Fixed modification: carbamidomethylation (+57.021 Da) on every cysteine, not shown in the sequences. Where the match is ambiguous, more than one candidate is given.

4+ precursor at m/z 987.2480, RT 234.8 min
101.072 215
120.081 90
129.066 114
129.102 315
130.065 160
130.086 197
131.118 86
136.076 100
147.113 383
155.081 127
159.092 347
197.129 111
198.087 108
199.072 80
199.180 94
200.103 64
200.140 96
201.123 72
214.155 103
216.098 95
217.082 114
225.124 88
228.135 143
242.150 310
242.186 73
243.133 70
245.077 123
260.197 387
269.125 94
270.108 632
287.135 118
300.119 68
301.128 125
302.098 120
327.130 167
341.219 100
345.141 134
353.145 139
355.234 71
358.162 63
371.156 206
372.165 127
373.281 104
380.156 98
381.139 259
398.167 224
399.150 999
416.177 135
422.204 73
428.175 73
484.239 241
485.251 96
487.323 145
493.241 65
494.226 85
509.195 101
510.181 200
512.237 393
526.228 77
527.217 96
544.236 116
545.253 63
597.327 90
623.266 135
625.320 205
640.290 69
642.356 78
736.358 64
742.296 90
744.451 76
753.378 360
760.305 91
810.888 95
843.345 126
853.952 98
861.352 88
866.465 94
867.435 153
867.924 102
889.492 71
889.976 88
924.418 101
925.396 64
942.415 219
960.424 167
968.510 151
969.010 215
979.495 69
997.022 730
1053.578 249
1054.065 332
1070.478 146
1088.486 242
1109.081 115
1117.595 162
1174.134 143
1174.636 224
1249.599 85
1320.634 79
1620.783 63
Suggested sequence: GAASEQSETVQPGDEILQLGGTAMQGLTRFEAWNIIK, probability 0.99
Mods: none; Elemental formula: C171H273N47O58S; Monoisotopic mass: 3944.9578 Da; Error: +1.3 ppm; Matched intensity: 61%; Bonds covered: 18 of 36; From protein: Pro-interleukin-16 (IL16, Q14005); Position in protein: 1269-1305
Peak annotations:
mz,ion
147.113,y1
260.197,y2
373.281,y3
487.323,y4
853.952,y14^2+
968.510,y17^2+
997.022,y18^2+
1117.595,y20^2+
1174.134,y21^2+
129.066,b2
200.103,b3
287.135,b4
416.177,b5
544.236,b6
760.305,b8
861.352,b9
960.424,b10
1088.486,b11
129.102,y1-18
130.086,y1-17
242.186,y2-18
1109.081,y20-17^2+
269.125,b4-18
398.167,b5-18
526.228,b6-18
742.296,b8-18
843.345,b9-18
942.415,b10-18
1070.478,b11-18
101.072,a2
198.087,internal GGT-18
216.098,internal GGT
228.135,internal LGG
270.108,internal PGD
302.098,internal GDE
327.130,internal SEQ-18
341.219,internal NII
345.141,internal SEQ
355.234,internal ILQ
358.162,internal DEI
372.165,internal AWN
399.150,internal PGDE
485.251,internal AWNI
512.237,internal PGDEI
625.320,internal PGDEIL
120.081,imm F
159.092,imm W
969.010,y17^2+ isotope
1174.636,y21^2+ isotope

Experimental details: The sample material stems from Homo sapiens. Sample conditions: material: peripheral blood mononuclear cells; treatment: untreated control; extract: nuclear proteins; method: Q Exactive LC-MS/MS. For digestion, trypsin was used. The peptide ions were fragmented by HCD.